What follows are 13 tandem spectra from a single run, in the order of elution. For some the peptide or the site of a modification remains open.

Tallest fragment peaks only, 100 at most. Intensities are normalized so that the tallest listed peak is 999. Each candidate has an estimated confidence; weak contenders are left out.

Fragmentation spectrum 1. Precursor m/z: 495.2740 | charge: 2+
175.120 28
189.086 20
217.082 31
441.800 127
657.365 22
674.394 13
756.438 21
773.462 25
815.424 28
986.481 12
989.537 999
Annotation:
prec 989.537
b2 217.082
b7 815.424
y1 175.120
y6 773.462
y5-NH3 657.365
y6-NH3 756.438
a2 189.086
y5 674.394
Call: SEVTELRR
P(correct): 0.90
Precursor mass error: +3.3 ppm
Bond coverage: 3 of 7
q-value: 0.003
Precursor neutral mass: 988.533 Da
Stretches of unproven order: S1-E2, T4-R7

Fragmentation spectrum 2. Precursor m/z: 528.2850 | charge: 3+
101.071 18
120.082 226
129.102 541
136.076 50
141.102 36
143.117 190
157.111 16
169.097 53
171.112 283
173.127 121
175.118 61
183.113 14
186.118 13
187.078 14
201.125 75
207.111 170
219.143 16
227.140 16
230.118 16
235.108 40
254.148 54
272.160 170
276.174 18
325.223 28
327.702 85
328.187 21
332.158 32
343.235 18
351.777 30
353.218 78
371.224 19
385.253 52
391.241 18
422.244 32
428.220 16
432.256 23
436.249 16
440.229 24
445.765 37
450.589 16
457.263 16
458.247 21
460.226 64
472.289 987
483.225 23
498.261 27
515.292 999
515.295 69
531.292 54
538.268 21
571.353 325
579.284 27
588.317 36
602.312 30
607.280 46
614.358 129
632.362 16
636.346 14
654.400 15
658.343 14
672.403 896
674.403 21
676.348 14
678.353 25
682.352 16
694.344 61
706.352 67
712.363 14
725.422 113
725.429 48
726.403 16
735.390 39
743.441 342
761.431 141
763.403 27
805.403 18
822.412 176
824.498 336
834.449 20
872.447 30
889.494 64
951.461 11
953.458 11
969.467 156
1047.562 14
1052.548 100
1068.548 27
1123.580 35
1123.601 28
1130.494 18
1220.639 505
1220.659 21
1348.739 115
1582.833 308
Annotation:
y4 515.292
int. FVPK 472.289
y10 1220.639
prec 1582.833
imm F 120.082
b7 822.412
a2 207.111
b8 969.467
y6 761.431
y5 614.358
y11 1348.739
y8 1052.548
int. PAYQFV 706.352
y7 889.494
y1 175.118
b6 694.344
b5 531.292
imm Y 136.076
b2 235.108
y9 1123.580
int. PAY 332.158
y7-NH3 872.447
y10-NH3++ 602.312
int. VPK 325.223
b9 1068.548
y4-NH3 498.261
int. YQFV 538.268
imm Q 101.071
y7-H2O++ 436.249
b6-H2O 676.348
b8-H2O 951.461
Call: SFKPAYQFVPKDR
P(correct): 0.99
Precursor mass error: +1.8 ppm
Bond coverage: 9 of 12
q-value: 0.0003
Precursor neutral mass: 1581.833 Da
Stretches of unproven order: S1-F2, P10-D12

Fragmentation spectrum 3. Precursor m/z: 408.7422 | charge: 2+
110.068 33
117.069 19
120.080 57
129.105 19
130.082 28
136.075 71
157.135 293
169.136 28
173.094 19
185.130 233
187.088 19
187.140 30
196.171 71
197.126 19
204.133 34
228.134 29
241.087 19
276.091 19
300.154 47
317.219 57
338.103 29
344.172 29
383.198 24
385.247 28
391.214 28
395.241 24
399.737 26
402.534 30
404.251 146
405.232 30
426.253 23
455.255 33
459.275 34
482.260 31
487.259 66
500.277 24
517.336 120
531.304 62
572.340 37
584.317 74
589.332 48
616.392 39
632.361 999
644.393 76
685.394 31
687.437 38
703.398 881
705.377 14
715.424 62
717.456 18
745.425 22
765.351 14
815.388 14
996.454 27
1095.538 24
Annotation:
y6 632.361
y7 703.398
a2 157.135
b2 185.130
y4 404.251
y5 517.336
y3 317.219
b3 300.154
y2 204.133
b5-H2O 482.260
y7-H2O 685.394
prec-H2O++ 399.737
b5 500.277
Call: LADISLGK
P(correct): 0.90
Precursor mass error: -6.6 ppm
Bond coverage: 6 of 7
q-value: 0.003
Precursor neutral mass: 815.470 Da
Stretches of unproven order: G7-K8

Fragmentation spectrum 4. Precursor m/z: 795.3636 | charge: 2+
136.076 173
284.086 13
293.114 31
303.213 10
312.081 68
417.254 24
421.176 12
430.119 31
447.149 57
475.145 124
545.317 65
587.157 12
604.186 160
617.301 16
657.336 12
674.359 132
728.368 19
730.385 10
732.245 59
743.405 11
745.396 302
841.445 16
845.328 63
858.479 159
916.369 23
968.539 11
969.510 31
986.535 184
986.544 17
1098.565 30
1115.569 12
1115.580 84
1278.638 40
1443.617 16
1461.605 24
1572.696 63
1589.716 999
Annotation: -
Call: no confident match
Precursor neutral mass: 1588.713 Da

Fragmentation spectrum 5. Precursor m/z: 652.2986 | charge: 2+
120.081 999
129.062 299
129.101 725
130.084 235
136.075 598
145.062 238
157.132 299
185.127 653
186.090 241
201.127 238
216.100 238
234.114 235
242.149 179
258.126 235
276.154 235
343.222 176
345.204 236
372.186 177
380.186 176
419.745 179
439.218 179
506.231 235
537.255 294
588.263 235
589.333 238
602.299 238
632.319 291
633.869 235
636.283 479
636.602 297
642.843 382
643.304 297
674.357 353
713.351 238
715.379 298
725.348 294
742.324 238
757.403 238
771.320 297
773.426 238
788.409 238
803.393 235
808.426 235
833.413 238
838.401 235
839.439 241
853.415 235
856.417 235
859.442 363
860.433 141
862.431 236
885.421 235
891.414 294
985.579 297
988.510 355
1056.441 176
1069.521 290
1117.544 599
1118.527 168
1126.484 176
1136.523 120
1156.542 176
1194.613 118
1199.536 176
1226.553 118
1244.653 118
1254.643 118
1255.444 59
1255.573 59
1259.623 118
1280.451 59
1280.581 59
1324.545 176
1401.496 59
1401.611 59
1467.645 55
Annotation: -
Call: no peptide assigned
Precursor neutral mass: 1302.583 Da

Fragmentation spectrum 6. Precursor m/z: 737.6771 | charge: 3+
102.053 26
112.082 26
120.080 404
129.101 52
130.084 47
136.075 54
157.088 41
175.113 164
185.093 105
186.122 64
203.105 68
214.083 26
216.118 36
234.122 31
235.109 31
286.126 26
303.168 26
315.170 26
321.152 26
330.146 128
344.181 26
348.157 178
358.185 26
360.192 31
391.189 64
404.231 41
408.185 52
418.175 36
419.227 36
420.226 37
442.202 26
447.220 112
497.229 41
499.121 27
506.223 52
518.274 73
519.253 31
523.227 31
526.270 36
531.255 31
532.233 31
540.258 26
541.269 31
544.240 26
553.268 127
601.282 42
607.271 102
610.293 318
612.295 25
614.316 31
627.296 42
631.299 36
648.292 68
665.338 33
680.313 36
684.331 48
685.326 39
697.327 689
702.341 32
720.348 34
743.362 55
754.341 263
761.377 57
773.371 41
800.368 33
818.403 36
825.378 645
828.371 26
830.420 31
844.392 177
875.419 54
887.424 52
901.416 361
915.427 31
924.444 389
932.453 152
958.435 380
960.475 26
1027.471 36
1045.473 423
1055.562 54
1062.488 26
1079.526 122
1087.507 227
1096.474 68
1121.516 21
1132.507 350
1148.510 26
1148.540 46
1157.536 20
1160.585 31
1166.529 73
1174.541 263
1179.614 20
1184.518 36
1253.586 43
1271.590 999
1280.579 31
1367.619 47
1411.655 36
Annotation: -
Call: unknown
Precursor neutral mass: 2210.009 Da

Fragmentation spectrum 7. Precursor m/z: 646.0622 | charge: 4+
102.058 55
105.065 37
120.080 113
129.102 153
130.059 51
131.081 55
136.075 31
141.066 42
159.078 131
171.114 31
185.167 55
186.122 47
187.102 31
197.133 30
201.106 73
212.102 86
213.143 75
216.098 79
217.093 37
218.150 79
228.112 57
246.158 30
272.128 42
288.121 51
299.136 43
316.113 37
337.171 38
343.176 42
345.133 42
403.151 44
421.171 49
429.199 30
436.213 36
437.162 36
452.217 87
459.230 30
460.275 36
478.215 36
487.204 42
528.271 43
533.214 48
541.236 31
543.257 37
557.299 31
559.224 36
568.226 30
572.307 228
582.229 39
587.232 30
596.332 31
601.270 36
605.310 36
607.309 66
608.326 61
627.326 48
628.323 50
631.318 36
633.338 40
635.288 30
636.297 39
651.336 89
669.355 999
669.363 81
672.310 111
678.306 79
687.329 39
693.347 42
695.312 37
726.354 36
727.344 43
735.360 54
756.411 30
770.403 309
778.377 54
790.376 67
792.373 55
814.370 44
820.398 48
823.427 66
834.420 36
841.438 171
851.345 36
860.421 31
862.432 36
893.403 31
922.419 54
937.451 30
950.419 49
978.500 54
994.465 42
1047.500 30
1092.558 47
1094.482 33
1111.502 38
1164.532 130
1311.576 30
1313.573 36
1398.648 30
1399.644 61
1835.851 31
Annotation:
y7 669.355
y8 770.403
y6 572.307
y9 841.438
y1-H2O 129.102
b2 159.078
imm F 120.080
y7-H2O 651.336
int. PPAAD 452.217
b3-H2O 212.102
y2 218.150
y9-H2O 823.427
a2 131.081
a11 922.419
int. SEA 288.121
int. SFGE 421.171
b11 950.419
b17++ 814.370
b4-H2O 299.136
b2-H2O 141.066
b10 851.345
Call: ASASFGEGSGVKFDSEAIATPPAADAK
P(correct): 0.90
Precursor mass error: -5.7 ppm
Bond coverage: 9 of 26
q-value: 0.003
Precursor neutral mass: 2580.220 Da
Stretches of unproven order: A1-S2, A3-G10, K12-A17, P22-D25, A26-K27

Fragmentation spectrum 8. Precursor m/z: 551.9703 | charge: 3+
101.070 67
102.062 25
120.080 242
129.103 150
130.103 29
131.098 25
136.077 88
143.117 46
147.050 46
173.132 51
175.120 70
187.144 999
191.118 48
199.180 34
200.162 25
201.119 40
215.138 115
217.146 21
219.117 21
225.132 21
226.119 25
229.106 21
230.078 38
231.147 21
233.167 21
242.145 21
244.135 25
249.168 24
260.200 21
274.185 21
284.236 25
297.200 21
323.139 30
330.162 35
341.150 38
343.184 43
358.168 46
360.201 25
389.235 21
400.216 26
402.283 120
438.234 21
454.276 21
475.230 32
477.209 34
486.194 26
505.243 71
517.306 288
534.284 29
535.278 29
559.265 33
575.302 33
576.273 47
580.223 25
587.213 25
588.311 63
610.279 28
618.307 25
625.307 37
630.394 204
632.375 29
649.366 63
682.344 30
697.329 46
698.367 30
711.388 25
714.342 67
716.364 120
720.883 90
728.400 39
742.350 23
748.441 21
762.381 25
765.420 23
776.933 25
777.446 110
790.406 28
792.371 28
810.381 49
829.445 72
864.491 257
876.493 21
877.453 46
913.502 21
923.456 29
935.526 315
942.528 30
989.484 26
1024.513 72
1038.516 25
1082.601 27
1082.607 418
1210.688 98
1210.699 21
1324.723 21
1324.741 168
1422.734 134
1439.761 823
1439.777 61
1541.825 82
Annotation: -
Call: unidentified
Precursor neutral mass: 1652.889 Da

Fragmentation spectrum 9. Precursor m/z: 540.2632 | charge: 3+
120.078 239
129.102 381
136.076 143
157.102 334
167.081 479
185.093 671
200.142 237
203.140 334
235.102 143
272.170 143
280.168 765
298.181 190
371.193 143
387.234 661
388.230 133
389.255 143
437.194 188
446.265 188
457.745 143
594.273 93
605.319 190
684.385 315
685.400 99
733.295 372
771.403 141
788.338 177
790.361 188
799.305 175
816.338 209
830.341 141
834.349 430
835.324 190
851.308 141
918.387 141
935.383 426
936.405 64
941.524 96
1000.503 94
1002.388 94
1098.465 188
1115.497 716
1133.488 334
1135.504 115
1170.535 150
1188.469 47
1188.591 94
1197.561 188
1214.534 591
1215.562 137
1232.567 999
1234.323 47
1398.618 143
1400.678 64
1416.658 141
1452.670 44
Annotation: -
Call: unidentified
Precursor neutral mass: 1617.768 Da

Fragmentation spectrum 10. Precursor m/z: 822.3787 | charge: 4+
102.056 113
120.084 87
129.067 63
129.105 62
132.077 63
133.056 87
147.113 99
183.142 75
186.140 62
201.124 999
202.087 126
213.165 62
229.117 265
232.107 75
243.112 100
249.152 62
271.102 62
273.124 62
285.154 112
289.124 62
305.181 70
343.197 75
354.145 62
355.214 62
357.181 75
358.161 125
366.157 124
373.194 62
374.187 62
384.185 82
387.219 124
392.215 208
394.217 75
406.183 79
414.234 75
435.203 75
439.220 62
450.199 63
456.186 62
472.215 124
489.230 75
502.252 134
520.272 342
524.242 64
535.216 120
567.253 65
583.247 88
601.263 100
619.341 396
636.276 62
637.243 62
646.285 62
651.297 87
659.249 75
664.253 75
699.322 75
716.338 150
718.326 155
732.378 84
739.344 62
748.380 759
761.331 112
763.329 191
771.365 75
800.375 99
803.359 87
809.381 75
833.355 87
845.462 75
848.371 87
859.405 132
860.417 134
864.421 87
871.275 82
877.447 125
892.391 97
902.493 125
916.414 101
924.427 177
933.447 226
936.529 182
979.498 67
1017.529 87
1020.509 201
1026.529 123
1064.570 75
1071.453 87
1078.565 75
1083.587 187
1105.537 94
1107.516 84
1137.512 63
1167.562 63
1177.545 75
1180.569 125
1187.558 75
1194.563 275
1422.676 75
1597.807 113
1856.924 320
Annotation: -
Call: unknown
Precursor neutral mass: 3285.486 Da

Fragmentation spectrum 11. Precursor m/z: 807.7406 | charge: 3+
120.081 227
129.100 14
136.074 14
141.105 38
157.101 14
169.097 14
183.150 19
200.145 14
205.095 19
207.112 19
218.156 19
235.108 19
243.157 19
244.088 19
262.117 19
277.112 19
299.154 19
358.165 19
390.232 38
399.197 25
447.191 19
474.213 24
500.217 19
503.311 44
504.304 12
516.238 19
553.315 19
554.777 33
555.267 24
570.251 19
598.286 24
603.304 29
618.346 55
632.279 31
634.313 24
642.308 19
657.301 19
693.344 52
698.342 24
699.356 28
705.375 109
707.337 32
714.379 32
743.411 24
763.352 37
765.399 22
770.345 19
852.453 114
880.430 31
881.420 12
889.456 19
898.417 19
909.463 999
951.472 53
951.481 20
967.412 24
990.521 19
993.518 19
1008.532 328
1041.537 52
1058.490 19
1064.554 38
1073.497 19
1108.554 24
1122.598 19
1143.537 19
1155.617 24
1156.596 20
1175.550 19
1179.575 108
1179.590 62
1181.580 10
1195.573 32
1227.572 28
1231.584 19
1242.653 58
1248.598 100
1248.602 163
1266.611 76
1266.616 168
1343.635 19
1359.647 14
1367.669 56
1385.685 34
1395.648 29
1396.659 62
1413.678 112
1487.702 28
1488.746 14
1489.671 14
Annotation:
y9 909.463
y10 1008.532
imm F 120.081
b12-H2O 1248.602
y8 852.453
b13 1413.678
y7 705.375
b11 1179.575
b12 1266.611
b13-NH3 1396.659
y12 1242.653
b6 618.346
b9 951.472
y5 503.311
y4 390.232
a2 141.105
b10 1064.554
a13 1385.685
b13++ 707.337
b13-H2O 1395.648
y11 1155.617
b13-H2O++ 698.342
b7 765.399
int. FG 205.095
int. SF-CO 207.112
int. SF 235.108
y5-H2O++ 243.157
y10-H2O 990.521
b20-NH3++ 1058.490
b2 169.097
Call: APIQAHFGELDSFVGFSDLTAAK
P(correct): 0.99
Precursor mass error: -0.5 ppm
Bond coverage: 13 of 22
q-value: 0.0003
Precursor neutral mass: 2420.200 Da
Stretches of unproven order: A1-P2, I3-H6, G8-E9, S17-D18, T20-K23

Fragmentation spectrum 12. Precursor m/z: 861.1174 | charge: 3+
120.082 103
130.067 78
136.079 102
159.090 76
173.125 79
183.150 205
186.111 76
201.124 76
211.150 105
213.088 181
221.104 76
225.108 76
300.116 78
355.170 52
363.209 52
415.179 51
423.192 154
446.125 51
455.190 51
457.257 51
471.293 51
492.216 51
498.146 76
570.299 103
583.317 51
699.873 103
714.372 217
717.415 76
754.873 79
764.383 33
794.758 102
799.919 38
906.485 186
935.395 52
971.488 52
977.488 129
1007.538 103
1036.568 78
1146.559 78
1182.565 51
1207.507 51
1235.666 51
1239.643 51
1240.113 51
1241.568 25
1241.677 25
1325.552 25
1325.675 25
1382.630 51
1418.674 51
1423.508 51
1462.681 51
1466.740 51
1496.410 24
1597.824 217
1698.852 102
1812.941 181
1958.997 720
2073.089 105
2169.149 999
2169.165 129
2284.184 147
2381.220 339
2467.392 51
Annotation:
y20 2169.149
y18 1958.997
y22 2381.220
y15 1597.824
y17++ 906.485
int. PD 213.088
y21 2284.184
imm F 120.082
y16 1698.852
a2 173.125
y14-H2O++ 754.873
y19++ 1036.568
b2 201.124
y18-NH3++ 971.488
y11 1239.643
Call: ISPDPIFLTAEASSVGGFYAINRR
P(correct): 0.90
Precursor mass error: -1.3 ppm
Bond coverage: 9 of 23
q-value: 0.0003
Precursor neutral mass: 2580.330 Da
Stretches of unproven order: I1-S2, A10-S13, S14-R24

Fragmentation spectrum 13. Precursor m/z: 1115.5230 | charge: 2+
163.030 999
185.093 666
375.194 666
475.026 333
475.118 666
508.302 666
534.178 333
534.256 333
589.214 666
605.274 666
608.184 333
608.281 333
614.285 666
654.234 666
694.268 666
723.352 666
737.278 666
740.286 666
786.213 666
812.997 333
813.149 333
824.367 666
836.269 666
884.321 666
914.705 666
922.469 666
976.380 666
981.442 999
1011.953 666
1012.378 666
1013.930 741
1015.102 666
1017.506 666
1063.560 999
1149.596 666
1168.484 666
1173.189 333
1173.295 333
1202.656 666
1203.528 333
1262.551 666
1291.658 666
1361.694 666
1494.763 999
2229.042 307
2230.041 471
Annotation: -
Call: not identified
Precursor neutral mass: 2229.031 Da

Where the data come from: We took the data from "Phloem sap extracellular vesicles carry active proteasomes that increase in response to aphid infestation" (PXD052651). Organism of origin: Cucumis melo var. momordica. The study characterises the proteome of extracellular vesicles isolated from melon phloem sap and asks how it changes in response to aphid infestation. Vesicle samples from aphid-infested and non-infested plants were analysed; each run holds two pooled samples, with two runs per condition. Digestion enzyme: trypsin. Recorded on TripleTOF 5600.